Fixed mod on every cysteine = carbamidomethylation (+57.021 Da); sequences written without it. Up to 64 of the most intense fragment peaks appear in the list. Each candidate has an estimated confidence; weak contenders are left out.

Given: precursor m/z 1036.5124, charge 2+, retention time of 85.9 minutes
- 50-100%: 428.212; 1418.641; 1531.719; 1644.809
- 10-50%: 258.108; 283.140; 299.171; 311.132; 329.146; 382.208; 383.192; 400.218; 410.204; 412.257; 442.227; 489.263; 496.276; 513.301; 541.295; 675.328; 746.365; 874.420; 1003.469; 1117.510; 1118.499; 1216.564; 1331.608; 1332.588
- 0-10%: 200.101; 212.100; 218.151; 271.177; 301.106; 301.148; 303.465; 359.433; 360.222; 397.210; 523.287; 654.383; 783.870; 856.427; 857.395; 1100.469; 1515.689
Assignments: 218.151 -> y2 +AK; 360.222 -> y4 +AA; 489.263 -> y5 +E; 675.328 -> y7 +GE; 746.365 -> y8 +A; 874.420 -> y9 +Q; 1003.469 -> y10 +E; 1117.510 -> y11 +N; 1216.564 -> y12 +V; 1331.608 -> y13 +D; 1418.641 -> y14 +S; 1531.719 -> y15 +I; 1644.809 -> y16 +I; 258.108 -> b3 +EGA; 329.146 -> b4 +A; 428.212 -> b5 +V; 541.295 -> b6 +I; 654.383 -> b7 +I; 856.427 -> b9 +SD; 271.177 -> y3-H2O; 857.395 -> y9-NH3; 1100.469 -> y11-NH3; 311.132 -> b4-H2O; 410.204 -> b5-H2O; 523.287 -> b6-H2O; 301.148 -> a4; 400.218 -> a5; 513.301 -> a6; 200.101 -> int QA; 299.171 -> int GAAV
Likeliest peptide: EGAAVIISDVNEQAGEEAAAK (secure, 99%)
Modified residues: none
Molecular formula: C86H142N24O35
Calculated monoisotopic mass: 2071.0069 Da
Error: +1.6 ppm
Matched intensity: 83%
Bonds covered: 15 of 20
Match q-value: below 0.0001
Protein match: 3-hydroxybutyrate dehydrogenase (BATR1942_17505, A0ABM5M2P7)
Location: 30-50
Taxon: Bacillus atrophaeus
Neutral mass: 2071.010 Da
Order not shown by the fragments: E1-A3, G15-E16, A20-K21

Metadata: Species sampled: Bacillus atrophaeus ATCC 9372. The sample: strain: ATCC 9372; material: spores; extract: SDS-PAGE single band, trypsin digest. Digestion enzyme: trypsin. The mass spectrometer was Q Exactive HF.